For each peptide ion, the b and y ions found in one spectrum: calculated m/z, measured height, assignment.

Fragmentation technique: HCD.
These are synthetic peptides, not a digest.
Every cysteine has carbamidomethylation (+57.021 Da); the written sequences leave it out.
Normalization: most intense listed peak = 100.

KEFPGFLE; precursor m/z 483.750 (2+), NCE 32
148.060 (rel. 80) "y1";
258.145 (rel. 11) "b2";
261.145 (rel. 31) "y2";
405.213 (rel. 22) "b3";
559.287 (rel. 41) "b5";
562.287 (rel. 12) "y5";
706.356 (rel. 100) "b6";
819.440 (rel. 18) "b7"

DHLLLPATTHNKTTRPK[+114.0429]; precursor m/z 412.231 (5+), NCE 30
253.093 (rel. 49) "b2";
261.156 (rel. 3) "y1";
358.208 (rel. 7) "y2";
366.177 (rel. 100) "b3";
399.555 (rel. 2) "y9(3+)";
422.754 (rel. 2) "y6(2+)";
479.261 (rel. 72) "b4";
479.775 (rel. 2) "y7(2+)";
489.267 (rel. 10) "y12(3+)";
548.305 (rel. 9) "y8(2+)";
592.345 (rel. 24) "b5";
598.828 (rel. 6) "y9(2+)";
602.351 (rel. 3) "y15(3+)";
615.357 (rel. 11) "y4";
649.352 (rel. 14) "y10(2+)";
684.871 (rel. 23) "y11(2+)";
716.405 (rel. 23) "y5";
844.500 (rel. 10) "y6";
958.543 (rel. 7) "y7"

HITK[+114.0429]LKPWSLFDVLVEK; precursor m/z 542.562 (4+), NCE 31
147.113 (rel. 14) "y1";
188.116 (rel. 1) "y3(2+)";
244.658 (rel. 4) "y4(2+)";
251.150 (rel. 37) "b2";
276.155 (rel. 23) "y2";
294.192 (rel. 4) "y5(2+)";
351.705 (rel. 1) "y6(2+)";
352.198 (rel. 3) "b3";
354.214 (rel. 2) "b5(2+)";
373.554 (rel. 1) "b8(3+)";
375.224 (rel. 39) "y3";
402.565 (rel. 3) "b9(3+)";
418.261 (rel. 3) "b6(2+)";
425.239 (rel. 21) "y7(2+)";
440.259 (rel. 2) "b10(3+)";
466.787 (rel. 2) "b7(2+)";
488.308 (rel. 62) "y4";
525.297 (rel. 1) "y9(2+)";
527.624 (rel. 2) "b12(3+)";
559.827 (rel. 14) "b8(2+)";
587.376 (rel. 46) "y5";
594.336 (rel. 47) "b4";
603.343 (rel. 92) "b9(2+)";
631.365 (rel. 2) "b15(3+)";
659.885 (rel. 96) "b10(2+)";
674.379 (rel. 2) "b16(3+)";
702.403 (rel. 100) "y6";
707.420 (rel. 21) "b5";
733.419 (rel. 7) "b11(2+)";
790.933 (rel. 45) "b12(2+)";
835.515 (rel. 7) "b6";
840.467 (rel. 8) "b13(2+)";
849.472 (rel. 70) "y7";
962.556 (rel. 4) "y8"

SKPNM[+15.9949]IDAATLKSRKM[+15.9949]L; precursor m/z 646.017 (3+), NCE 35
132.102 (rel. 8) "y1";
157.097 (rel. 5) "b3(2+)";
216.134 (rel. 55) "b2";
389.734 (rel. 14) "y6(2+)";
446.276 (rel. 9) "y7(2+)";
496.800 (rel. 6) "y8(2+)";
523.253 (rel. 11) "b10(2+)";
567.837 (rel. 20) "y10(2+)";
579.795 (rel. 15) "b11(2+)";
625.350 (rel. 25) "y11(2+)";
650.365 (rel. 57) "y5";
681.892 (rel. 15) "y12(2+)";
755.410 (rel. 14) "y13(2+)";
778.460 (rel. 49) "y6";
802.376 (rel. 9) "b7";
812.431 (rel. 18) "y14(2+)";
829.456 (rel. 100) "b15(2+)";
860.958 (rel. 63) "y15(2+)";
891.544 (rel. 11) "y7";
992.592 (rel. 20) "y8";
1063.629 (rel. 9) "y9";
1134.666 (rel. 12) "y10";
1249.693 (rel. 20) "y11";
1362.777 (rel. 8) "y12"

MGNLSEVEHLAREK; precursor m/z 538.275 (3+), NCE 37
147.113 (rel. 16) "y1";
189.069 (rel. 49) "b2";
276.155 (rel. 6) "y2";
303.112 (rel. 62) "b3";
377.222 (rel. 38) "y6(2+)";
416.196 (rel. 4) "b4";
432.257 (rel. 18) "y3";
441.743 (rel. 18) "y7(2+)";
491.277 (rel. 30) "y8(2+)";
503.294 (rel. 72) "y4";
555.799 (rel. 26) "y9(2+)";
599.315 (rel. 97) "y10(2+)";
616.378 (rel. 80) "y5";
655.857 (rel. 39) "y11(2+)";
669.335 (rel. 3) "b12(2+)";
712.878 (rel. 16) "y12(2+)";
741.389 (rel. 65) "y13(2+)";
753.437 (rel. 100) "y6";
882.479 (rel. 82) "y7";
981.548 (rel. 48) "y8";
1110.590 (rel. 29) "y9";
1197.622 (rel. 43) "y10";
1310.706 (rel. 4) "y11"

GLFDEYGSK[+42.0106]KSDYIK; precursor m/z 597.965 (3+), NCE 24
147.113 (rel. 2) "y1";
171.113 (rel. 9) "b2";
318.181 (rel. 2) "b3";
423.260 (rel. 2) "y3";
433.208 (rel. 3) "b4";
505.779 (rel. 1) "y8(2+)";
534.290 (rel. 5) "y9(2+)";
615.822 (rel. 10) "y10(2+)";
625.319 (rel. 1) "y5";
680.343 (rel. 15) "y11(2+)";
737.857 (rel. 43) "y12(2+)";
811.391 (rel. 100) "y13(2+)";
1067.573 (rel. 1) "y9"

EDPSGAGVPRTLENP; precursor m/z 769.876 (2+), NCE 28
116.071 (rel. 20) "y1";
230.114 (rel. 15) "y2";
245.077 (rel. 7) "b2";
342.130 (rel. 2) "b3";
359.156 (rel. 3) "y3";
429.162 (rel. 3) "b4";
486.183 (rel. 6) "b5";
557.220 (rel. 19) "b6";
590.801 (rel. 16) "b12(2+)";
599.315 (rel. 2) "y12(2+)";
614.242 (rel. 8) "b7";
647.841 (rel. 100) "y13(2+)";
655.323 (rel. 2) "b13(2+)";
705.355 (rel. 2) "y14(2+)";
712.344 (rel. 20) "b14(2+)";
713.310 (rel. 30) "b8";
729.389 (rel. 4) "y6";
826.442 (rel. 89) "y7";
925.510 (rel. 7) "y8";
982.532 (rel. 44) "y9";
1053.569 (rel. 10) "y10";
1067.512 (rel. 1) "b11";
1110.590 (rel. 19) "y11";
1180.596 (rel. 8) "b12";
1197.622 (rel. 10) "y12";
1294.675 (rel. 6) "y13";
1309.638 (rel. 12) "b13";
1423.681 (rel. 7) "b14"

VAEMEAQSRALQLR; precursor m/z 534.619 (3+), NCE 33
171.113 (rel. 19) "b2";
175.119 (rel. 5) "y1";
288.203 (rel. 1) "y2";
300.155 (rel. 5) "b3";
416.262 (rel. 1) "y3";
422.262 (rel. 4) "y7(2+)";
486.291 (rel. 4) "y8(2+)";
521.809 (rel. 21) "y9(2+)";
586.331 (rel. 26) "y10(2+)";
600.383 (rel. 2) "y5";
651.851 (rel. 52) "y11(2+)";
716.372 (rel. 100) "y12(2+)";
751.891 (rel. 87) "y13(2+)"

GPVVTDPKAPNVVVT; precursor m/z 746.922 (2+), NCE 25
155.081 (rel. 11) "b2";
219.134 (rel. 29) "y2";
254.150 (rel. 24) "b3";
353.218 (rel. 23) "b4";
454.266 (rel. 19) "b5";
538.790 (rel. 12) "b11(2+)";
569.293 (rel. 24) "b6";
588.325 (rel. 100) "b12(2+)";
628.366 (rel. 6) "y6";
637.859 (rel. 98) "b13(2+)";
687.393 (rel. 30) "b14(2+)";
865.478 (rel. 11) "b9";
924.551 (rel. 21) "y9";
1039.578 (rel. 7) "y10";
1076.573 (rel. 11) "b11";
1140.626 (rel. 11) "y11";
1175.642 (rel. 33) "b12";
1274.710 (rel. 26) "b13"

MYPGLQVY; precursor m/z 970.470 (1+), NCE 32
182.081 (rel. 22) "y1";
281.150 (rel. 3) "y2";
295.111 (rel. 13) "b2";
409.208 (rel. 10) "y3";
449.185 (rel. 7) "b4";
562.269 (rel. 9) "b5";
676.366 (rel. 100) "y6";
690.328 (rel. 8) "b6";
789.396 (rel. 6) "b7";
839.430 (rel. 5) "y7"

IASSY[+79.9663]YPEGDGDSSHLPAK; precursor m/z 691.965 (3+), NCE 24
147.113 (rel. 1) "y1";
185.128 (rel. 23) "b2";
272.160 (rel. 5) "b3";
315.203 (rel. 10) "y3";
428.287 (rel. 2) "y4";
456.233 (rel. 7) "y9(2+)";
513.746 (rel. 3) "y10(2+)";
542.257 (rel. 6) "y11(2+)";
602.222 (rel. 1) "b5";
655.305 (rel. 21) "y13(2+)";
736.836 (rel. 15) "y14(2+)";
739.410 (rel. 1) "y7";
765.286 (rel. 5) "b6";
823.804 (rel. 2) "b15(2+)";
858.351 (rel. 11) "y15(2+)";
880.346 (rel. 1) "b16(2+)";
901.867 (rel. 21) "y16(2+)";
911.458 (rel. 4) "y9";
945.383 (rel. 100) "y17(2+)";
980.902 (rel. 33) "y18(2+)";
1083.506 (rel. 6) "y11";
1309.602 (rel. 8) "y13"

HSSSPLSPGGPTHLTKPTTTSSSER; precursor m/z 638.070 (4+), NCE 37
175.119 (rel. 21) "y1";
225.098 (rel. 49) "b2";
248.611 (rel. 28) "b5(2+)";
304.162 (rel. 1) "y2";
305.153 (rel. 2) "b6(2+)";
312.130 (rel. 8) "b3";
348.669 (rel. 9) "b7(2+)";
365.188 (rel. 3) "y10(3+)";
391.194 (rel. 6) "y3";
399.162 (rel. 94) "b4";
478.226 (rel. 17) "y4";
482.251 (rel. 3) "y13(3+)";
483.230 (rel. 18) "y9(2+)";
496.215 (rel. 7) "b5";
548.285 (rel. 8) "y15(3+)";
561.293 (rel. 2) "b17(3+)";
565.258 (rel. 36) "y5";
567.292 (rel. 5) "y16(3+)";
586.299 (rel. 4) "y17(3+)";
597.802 (rel. 2) "y11(2+)";
609.299 (rel. 42) "b6";
618.650 (rel. 23) "y18(3+)";
621.797 (rel. 2) "b13(2+)";
647.661 (rel. 3) "y19(3+)";
654.344 (rel. 5) "y12(2+)";
662.341 (rel. 2) "b20(3+)";
666.305 (rel. 43) "y6";
696.331 (rel. 21) "b7";
720.362 (rel. 1) "b22(3+)";
722.873 (rel. 14) "y13(2+)";
767.353 (rel. 39) "y7";
773.397 (rel. 3) "y14(2+)";
792.910 (rel. 1) "b16(2+)";
821.923 (rel. 7) "y15(2+)";
841.436 (rel. 3) "b17(2+)";
850.434 (rel. 15) "y16(2+)";
868.401 (rel. 27) "y8";
878.945 (rel. 27) "y17(2+)";
907.427 (rel. 5) "b10";
927.471 (rel. 65) "y18(2+)";
965.453 (rel. 100) "y9";
970.987 (rel. 20) "y19(2+)";
1027.529 (rel. 3) "y20(2+)";
1076.056 (rel. 1) "y21(2+)";
1093.548 (rel. 15) "y10";
1105.527 (rel. 3) "b12";
1194.596 (rel. 29) "y11";
1307.680 (rel. 16) "y12";
1444.739 (rel. 4) "y13"

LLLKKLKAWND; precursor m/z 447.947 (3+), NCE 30
134.045 (rel. 93) "y1";
227.175 (rel. 100) "b2";
248.088 (rel. 15) "y2";
437.743 (rel. 6) "y7(2+)";
454.836 (rel. 8) "b8(2+)";
501.790 (rel. 26) "y8(2+)";
547.876 (rel. 39) "b9(2+)";
558.332 (rel. 59) "y9(2+)";
604.898 (rel. 23) "b10(2+)";
614.874 (rel. 54) "y10(2+)";
633.299 (rel. 12) "y5";
709.533 (rel. 9) "b6";
746.383 (rel. 14) "y6";
874.478 (rel. 28) "y7";
1002.573 (rel. 10) "y8"

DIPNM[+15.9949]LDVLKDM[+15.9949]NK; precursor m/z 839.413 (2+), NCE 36
147.113 (rel. 39) "y1";
229.118 (rel. 15) "b2";
261.156 (rel. 42) "y2";
408.191 (rel. 60) "y3";
523.218 (rel. 90) "y4";
587.249 (rel. 66) "b5";
619.810 (rel. 10) "y10(2+)";
651.313 (rel. 87) "y5";
676.831 (rel. 13) "y11(2+)";
725.357 (rel. 66) "y12(2+)";
764.397 (rel. 79) "y6";
863.466 (rel. 73) "y7";
978.492 (rel. 100) "y8";
1091.577 (rel. 66) "y9"